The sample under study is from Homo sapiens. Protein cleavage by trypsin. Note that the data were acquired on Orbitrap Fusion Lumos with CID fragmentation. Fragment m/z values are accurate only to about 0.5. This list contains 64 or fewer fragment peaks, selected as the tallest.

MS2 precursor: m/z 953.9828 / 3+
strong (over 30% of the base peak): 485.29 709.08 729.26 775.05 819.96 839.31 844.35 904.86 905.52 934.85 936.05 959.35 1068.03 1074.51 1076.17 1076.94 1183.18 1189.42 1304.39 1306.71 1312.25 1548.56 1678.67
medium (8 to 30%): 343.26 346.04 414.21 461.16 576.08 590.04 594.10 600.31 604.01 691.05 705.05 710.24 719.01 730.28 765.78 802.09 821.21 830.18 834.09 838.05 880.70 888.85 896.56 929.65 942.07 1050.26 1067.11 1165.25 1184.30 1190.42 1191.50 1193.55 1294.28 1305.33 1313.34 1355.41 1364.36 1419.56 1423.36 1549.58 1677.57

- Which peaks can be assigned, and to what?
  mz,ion
1183.18,y(10)+
729.26,b(5)+
839.31,b(13)++
709.08,y(6)+
485.29,b(3)+
844.35,b(6)+
775.05,b(12)++
1074.51,b(8)+
1312.25,y(11)+
1304.39,b(10)+
959.35,b(7)+
1076.17,b(17)++
1306.71,b(21)++
1189.42,b(9)+
1548.56,b(12)+
1313.34,y(11)+ 13C
1305.33,b(10)+ 13C
1184.30,y(10)+ 13C
576.08,y(5)-H2O+
600.31,b(4)+
1419.56,b(11)+
414.21,b(2)+
830.18,b(13)-H2O++
691.05,y(6)-H2O+
730.28,b(5)+ 13C
1677.57,b(13)+
1364.36,b(22)++
1050.26,y(9)-H2O+
1549.58,b(12)+ 13C
346.04,y(3)-H2O+
1165.25,y(10)-H2O+
343.26,b(1)+
765.78,b(12)-H2O++
838.05,y(7)+
1190.42,b(9)+ 13C
1294.28,y(11)-H2O+
594.10,y(5)+

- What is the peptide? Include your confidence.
  [TMT6plex]-LAADEDDDDDDEEDDDEDDDDDD [0.99]